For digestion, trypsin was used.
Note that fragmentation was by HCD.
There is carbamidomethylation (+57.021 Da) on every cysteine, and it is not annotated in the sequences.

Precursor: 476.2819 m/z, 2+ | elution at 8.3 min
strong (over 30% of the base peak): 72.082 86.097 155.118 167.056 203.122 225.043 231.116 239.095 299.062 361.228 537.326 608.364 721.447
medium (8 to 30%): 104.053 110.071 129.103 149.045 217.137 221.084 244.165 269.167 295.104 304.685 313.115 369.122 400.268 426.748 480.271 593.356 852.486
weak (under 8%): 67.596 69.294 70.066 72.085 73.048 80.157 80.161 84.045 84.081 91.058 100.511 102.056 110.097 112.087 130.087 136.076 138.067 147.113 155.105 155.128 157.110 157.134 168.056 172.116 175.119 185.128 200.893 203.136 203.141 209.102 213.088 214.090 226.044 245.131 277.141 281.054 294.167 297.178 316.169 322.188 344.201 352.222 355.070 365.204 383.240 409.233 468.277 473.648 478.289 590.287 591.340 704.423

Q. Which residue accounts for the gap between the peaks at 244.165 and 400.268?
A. The residue mass of arginine (R) is 156.101, which matches the gap of 156.103.

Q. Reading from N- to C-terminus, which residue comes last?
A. K, lysine.

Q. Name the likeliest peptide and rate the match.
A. VMIAHRPK
Assignment confidence: 99%
Not ruled out: none in contention

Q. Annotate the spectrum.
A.
ion	m/z
y1	147.113
y2	244.165
y3	400.268
y4	537.326
y4^2	269.167
y5	608.364
y5^2	304.685
y6	721.447
y6^2	361.228
y7	852.486
y7^2	426.748
b2	231.116
b3	344.201
y1-H2O	129.103
y1-NH3	130.087
y3-NH3	383.240
y5-NH3	591.340
y6-NH3	704.423
a2	203.122
internal IA-CO	157.134
internal IA	185.128
internal AH	209.102
internal MI-CO	217.137
internal MI	245.131
internal HR	294.167
internal MIA	316.169
internal IAH	322.188
internal AHR	365.204
internal IAHR	478.289
imm(P)	70.066
imm(V)	72.082
imm(K-NH3)	84.081
imm(L/I)	86.097
imm(M)	104.053
imm(H)	110.071
imm(R-NH3)	112.087